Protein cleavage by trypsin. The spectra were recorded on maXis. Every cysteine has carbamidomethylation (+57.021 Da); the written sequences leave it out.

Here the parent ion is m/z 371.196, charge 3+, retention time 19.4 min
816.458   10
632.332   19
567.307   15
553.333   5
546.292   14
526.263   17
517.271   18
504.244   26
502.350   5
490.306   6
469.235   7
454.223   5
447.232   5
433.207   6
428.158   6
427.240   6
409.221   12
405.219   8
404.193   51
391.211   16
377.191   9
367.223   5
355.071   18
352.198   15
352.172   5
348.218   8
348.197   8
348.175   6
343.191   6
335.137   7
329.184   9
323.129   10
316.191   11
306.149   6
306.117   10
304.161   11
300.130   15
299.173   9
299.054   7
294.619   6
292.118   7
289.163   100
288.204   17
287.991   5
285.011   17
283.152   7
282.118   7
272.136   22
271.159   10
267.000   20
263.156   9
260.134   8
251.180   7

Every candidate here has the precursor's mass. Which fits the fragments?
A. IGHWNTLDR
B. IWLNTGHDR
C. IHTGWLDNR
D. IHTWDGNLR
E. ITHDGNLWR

Choice C (IHTGWLDNR). Matches among the b and y ions: 1 for A, 1 for B, 6 for C, 3 for D and 2 for E.

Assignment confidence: confident, 99%
Marked peaks: 289.16 is y2 | 404.19 is y3 | 517.27 is y4 | 352.20 is b3 | 409.22 is b4 | 469.24 is b8++ | 272.14 is y2-NH3 | 391.21 is b4-H2O